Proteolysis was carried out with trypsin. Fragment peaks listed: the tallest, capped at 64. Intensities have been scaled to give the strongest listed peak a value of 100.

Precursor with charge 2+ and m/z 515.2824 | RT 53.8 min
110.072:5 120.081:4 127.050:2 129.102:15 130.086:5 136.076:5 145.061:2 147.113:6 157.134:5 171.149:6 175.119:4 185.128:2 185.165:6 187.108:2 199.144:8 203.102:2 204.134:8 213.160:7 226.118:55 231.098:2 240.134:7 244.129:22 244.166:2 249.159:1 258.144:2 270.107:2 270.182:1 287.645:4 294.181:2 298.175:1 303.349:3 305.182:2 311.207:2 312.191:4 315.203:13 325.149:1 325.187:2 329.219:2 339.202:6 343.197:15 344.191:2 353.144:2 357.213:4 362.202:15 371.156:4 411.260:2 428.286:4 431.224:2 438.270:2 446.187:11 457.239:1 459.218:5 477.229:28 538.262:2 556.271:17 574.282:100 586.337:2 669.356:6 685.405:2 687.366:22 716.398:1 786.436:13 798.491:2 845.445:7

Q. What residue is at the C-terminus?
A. K = lysine.

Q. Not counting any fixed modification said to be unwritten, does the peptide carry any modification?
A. Yes. To be listed: deamidation on N7.

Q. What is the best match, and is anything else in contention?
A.
* GSVVLPN(deam)GTGK | 99%

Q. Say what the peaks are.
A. 574.282 [y6], 226.118 [b3-H2O], 477.229 [y5], 244.129 [b3], 687.366 [y7], 556.271 [y6-H2O], 129.102 [y1-H2O], 343.197 [b4], 362.202 [y4], 315.203 [a4], 786.436 [y8], 199.144 [internal-VV], 204.134 [y2], 213.160 [internal-VL], 185.165 [internal-VL-CO], 171.149 [internal-VV-CO], 669.356 [y7-H2O], 147.113 [y1], 459.218 [y5-H2O], 130.086 [y1-NH3], 287.645 [y6 2+], 371.156 [internal-PN(deam)GT], 305.182 [y3], 438.270 [b5-H2O], 145.061 [b2], 344.191 [y7 2+], 127.050 [b2-H2O], 325.187 [b4-H2O], 187.108 [y2-NH3], 270.107 [internal-PN(deam)G]

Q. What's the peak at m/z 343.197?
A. At m/z 343.197 the ion is b4, which denotes the first 4 residues (GSVV), charge 1+.

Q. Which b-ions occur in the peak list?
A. b2, b3 and b4.

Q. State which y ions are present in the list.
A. y1, y2, y3, y4, y5, y6, y7 and y8.